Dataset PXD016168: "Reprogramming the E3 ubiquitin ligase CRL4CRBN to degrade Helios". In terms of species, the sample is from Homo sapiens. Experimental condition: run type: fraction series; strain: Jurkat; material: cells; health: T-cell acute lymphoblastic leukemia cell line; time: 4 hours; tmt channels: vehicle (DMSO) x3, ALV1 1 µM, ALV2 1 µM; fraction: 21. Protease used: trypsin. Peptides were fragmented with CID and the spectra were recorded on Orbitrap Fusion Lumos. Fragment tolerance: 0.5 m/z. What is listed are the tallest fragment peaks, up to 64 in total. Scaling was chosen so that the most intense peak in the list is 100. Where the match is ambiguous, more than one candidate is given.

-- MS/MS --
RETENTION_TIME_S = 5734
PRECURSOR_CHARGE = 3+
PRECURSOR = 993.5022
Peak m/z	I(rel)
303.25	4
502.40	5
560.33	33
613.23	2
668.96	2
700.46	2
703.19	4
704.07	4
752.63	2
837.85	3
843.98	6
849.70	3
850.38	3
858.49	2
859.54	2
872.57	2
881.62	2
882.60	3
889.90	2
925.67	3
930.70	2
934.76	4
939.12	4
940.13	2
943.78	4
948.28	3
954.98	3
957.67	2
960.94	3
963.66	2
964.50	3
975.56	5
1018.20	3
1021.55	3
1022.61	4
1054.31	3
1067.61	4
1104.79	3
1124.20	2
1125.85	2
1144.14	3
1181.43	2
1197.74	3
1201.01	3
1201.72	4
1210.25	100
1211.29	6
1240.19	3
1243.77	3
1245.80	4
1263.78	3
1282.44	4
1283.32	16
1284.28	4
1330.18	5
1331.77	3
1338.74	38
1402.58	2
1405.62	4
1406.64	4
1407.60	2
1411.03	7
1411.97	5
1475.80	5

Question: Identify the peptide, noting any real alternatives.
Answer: (tmt)-SAGDPSQPRPNPPTFAQGVINEADQR
Chance of being right: 99%

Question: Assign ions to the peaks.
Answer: 1210.25 y22++ | 1338.74 b24++ | 560.33 b4+ | 303.25 y2+ | 1245.80 b22++ | 1067.61 b19++ | 925.67 b16++ | 1331.77 y25++ | 1018.20 b18++ | 872.57 b7+ | 1124.20 b20++

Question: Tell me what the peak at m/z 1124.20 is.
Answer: m/z 1124.20 is b20++: the first 20 residues (SAGDPSQPRPNPPTFAQGVI), charge 2+.